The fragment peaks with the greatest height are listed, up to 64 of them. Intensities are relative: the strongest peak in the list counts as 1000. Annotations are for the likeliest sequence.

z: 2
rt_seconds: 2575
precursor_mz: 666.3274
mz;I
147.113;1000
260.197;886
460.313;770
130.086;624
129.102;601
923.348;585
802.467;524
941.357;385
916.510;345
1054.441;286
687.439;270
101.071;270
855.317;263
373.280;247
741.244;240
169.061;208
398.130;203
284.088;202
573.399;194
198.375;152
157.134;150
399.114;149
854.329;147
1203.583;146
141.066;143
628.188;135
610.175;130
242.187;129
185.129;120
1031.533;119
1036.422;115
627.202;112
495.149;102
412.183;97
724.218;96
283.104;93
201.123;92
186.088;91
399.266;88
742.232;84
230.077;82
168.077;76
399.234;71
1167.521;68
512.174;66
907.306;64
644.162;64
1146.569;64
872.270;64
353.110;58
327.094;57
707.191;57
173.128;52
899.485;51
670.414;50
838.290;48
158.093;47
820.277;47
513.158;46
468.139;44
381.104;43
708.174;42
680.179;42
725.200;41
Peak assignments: 147.113 (y1 +K) | 260.197 (y2 +L) | 373.280 (y3 +I) | 460.313 (y4 +S) | 573.399 (y5 +L) | 687.439 (y6 +N) | 802.467 (y7 +D) | 916.510 (y8 +N) | 1031.533 (y9 +D) | 1146.569 (y10 +D) | 1203.583 (y11 +G) | 186.088 (b2 +QG) | 129.102 (y1-H2O) | 130.086 (y1-NH3) | 242.187 (y2-H2O) | 670.414 (y6-NH3) | 899.485 (y8-NH3) | 168.077 (b2-H2O) | 169.061 (b2-NH3) | 283.104 (b3-H2O) | 284.088 (b3-NH3) | 398.130 (b4-H2O) | 399.114 (b4-NH3) | 512.174 (b5-H2O) | 513.158 (b5-NH3) | 627.202 (b6-H2O) | 628.188 (b6-NH3) | 741.244 (b7-H2O) | 742.232 (b7-NH3) | 854.329 (b8-H2O) | 855.317 (b8-NH3) | 941.357 (b9-H2O) | 1054.441 (b10-H2O) | 1167.521 (b11-H2O) | 101.071 (a1) | 158.093 (a2) | 173.128 (int LS-CO) | 201.123 (int LS) | 230.077 (int DN)
Top candidate: QGDDNDNLSILK
Est. probability: 99%
Could also be: n/a
Mods: none
Chemical formula: C54H90N16O23
Theoretical neutral mass: 1330.6365 Da
Matched intensity: 79%
Backbone bonds with an ion: 11 of 11
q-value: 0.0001

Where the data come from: Sample organism: Schistosoma mansoni. Conditions of this sample: material: esophageal fragment; time: adult, 45 days after mouse infection. Proteins were subjected to digestion with trypsin.